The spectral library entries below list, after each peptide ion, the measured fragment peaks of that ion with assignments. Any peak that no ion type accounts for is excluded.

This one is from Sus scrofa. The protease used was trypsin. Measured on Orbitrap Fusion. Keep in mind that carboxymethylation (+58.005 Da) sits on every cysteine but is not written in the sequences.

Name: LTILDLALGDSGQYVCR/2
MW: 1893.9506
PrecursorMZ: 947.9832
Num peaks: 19
310.212 19 b3-H2O
336.136 7 y2
342.201 7 int(ILD)
413.239 7 int(LDLA)
443.251 6 int(TILD)
538.324 14 b5-H2O
556.336 8 b5
598.263 7 y4
722.445 13 b7-H2O
740.456 9 b7
783.347 8 y6
870.377 26 y7
985.406 13 y8
1042.425 100 y9
1155.508 61 y10
1226.546 45 y11
1339.631 18 y12
1454.655 17 y13
1567.745 10 y14
Confidence: very strong, 99%

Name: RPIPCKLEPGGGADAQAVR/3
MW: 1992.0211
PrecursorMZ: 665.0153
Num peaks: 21
175.118 9 y1
367.246 22 b3
424.746 17 b7-H2O^2
498.273 31 b8^2
499.756 87 y11^2
544.323 17 y5
625.314 8 b5
629.293 10 int(PCKLE)
659.016 12 parent-H2O^3
659.345 29 y6
725.357 8 b14^2
730.381 6 y7
753.415 17 b6
787.406 9 y8
844.425 17 y9
866.492 10 b7
901.450 37 y10
967.537 11 a8
995.535 66 b8
998.502 100 y11
1127.546 9 y12
Confidence: very strong, 99%

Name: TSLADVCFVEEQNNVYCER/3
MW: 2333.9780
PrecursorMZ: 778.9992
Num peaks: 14
175.119 10 y1
284.162 14 b3-H2O
465.178 32 y3
628.243 100 y4
727.301 12 y5
748.328 15 b7
841.358 24 y6
895.383 15 b8
955.399 38 y7
1066.442 15 y8-NH3
1083.450 24 y8
1212.500 20 y9
1324.517 17 y10-NH3
1341.537 25 y10
Confidence: very strong, 99%

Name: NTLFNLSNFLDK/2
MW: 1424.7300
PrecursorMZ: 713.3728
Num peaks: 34
129.102 7 y1-H2O
130.087 3 y1-NH3
147.113 5 y1
187.144 7 int(TL-CO)
188.103 25 a2
198.087 14 b2-H2O
215.140 3 int(TL)
216.098 42 b2
233.165 8 int(LF-CO)
261.159 5 int(LF)
262.140 10 y2
301.187 6 a3
311.172 26 b3-H2O
312.154 4 b3-NH3
329.182 21 b3
375.205 7 int(LFN)
476.253 5 b4
522.294 12 y4
573.266 6 b5-NH3
636.338 14 y5
686.357 6 b6-NH3
703.383 3 b6
704.372 5 parent-H2O^2
704.863 4 parent-NH3^2
723.367 56 y6
773.385 4 b7-NH3
819.417 3 y7-NH3
836.449 28 y7
932.484 4 y8-H2O
933.470 7 y8-NH3
950.493 67 y8
1080.544 8 y9-NH3
1097.561 100 y9
1210.644 35 y10
Confidence: very strong, 99%

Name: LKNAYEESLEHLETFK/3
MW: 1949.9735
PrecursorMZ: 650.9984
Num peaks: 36
242.186 28 b2
293.115 7 int(YE)
294.182 9 y2
349.151 15 int(NAY)
356.230 9 b3
387.711 13 y6^2
395.229 15 y3
524.277 13 y4
552.292 9 y9^2
613.307 28 y15^3
613.639 47 y15^3 iso1
616.812 10 y10^2
617.308 13 y10^2 iso1
637.357 17 y5
645.327 17 parent-NH3^3
672.332 8 y11-H2O^2
672.828 9 y11-NH3^2
681.335 18 y11^2
762.866 58 y12^2
774.413 32 y6
798.388 26 y13^2
798.885 30 y13^2 iso1
820.398 7 b14-H2O^2
846.399 9 y14-H2O^2
846.899 22 y14-NH3^2
855.407 100 y14^2
885.443 11 y7-H2O
903.457 37 y7
919.445 15 y15^2
935.453 8 b8
999.518 9 y8-NH3
1016.538 19 y8
1103.574 27 y9
1177.580 7 b10
1232.612 24 y10
1361.662 20 y11
Confidence: very strong, 99%

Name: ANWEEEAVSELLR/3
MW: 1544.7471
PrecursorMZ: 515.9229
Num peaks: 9
159.092 10 W immonium
175.120 9 y1
288.205 14 y2
401.289 23 y3
530.336 16 y4
617.367 100 y5
716.436 15 y6
759.304 10 b6
813.320 14 b7-NH3
Confidence: very strong, 99%